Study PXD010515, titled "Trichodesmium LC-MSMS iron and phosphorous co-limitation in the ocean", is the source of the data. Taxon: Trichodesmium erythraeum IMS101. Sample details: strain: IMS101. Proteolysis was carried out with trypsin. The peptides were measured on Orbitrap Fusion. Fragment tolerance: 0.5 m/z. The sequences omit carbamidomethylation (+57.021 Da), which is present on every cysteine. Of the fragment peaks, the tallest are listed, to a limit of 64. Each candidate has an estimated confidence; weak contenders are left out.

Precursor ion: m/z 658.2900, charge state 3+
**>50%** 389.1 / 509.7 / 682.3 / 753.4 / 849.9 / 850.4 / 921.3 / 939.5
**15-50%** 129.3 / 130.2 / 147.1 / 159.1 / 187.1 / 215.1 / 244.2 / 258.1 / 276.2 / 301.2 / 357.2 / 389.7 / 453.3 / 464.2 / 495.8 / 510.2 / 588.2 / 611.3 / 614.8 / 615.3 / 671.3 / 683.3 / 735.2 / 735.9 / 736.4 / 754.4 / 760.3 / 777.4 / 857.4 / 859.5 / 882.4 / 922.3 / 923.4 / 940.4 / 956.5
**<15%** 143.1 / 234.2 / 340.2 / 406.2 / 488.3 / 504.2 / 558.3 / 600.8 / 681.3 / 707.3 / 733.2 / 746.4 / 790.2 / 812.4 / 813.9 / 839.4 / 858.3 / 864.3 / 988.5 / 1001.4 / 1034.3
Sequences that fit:
1) MGM(ox)DHFEGIGEAAFYGPK [65%]
2) M(ox)GMDHFEGIGEAAFYGPK [30%]
From protein: Threonine--tRNA ligase (thrS, Q115S7)
Residues: 418-435
Organism: Trichodesmium erythraeum
What each peak is under the best match: [(147.1, "y1"), (244.2, "y2"), (301.2, "y3"), (464.2, "y4"), (588.2, "b5"), (611.3, "y5"), (682.3, "y6"), (683.3, "y6 13C"), (707.3, "a6"), (735.2, "b6"), (736.4, "y7-NH3"), (746.4, "b14-H2O++"), (753.4, "y7"), (754.4, "y7 13C"), (864.3, "b7"), (882.4, "y8"), (921.3, "b8"), (922.3, "b8 13C"), (939.5, "y9"), (940.4, "y9 13C"), (1034.3, "b9")]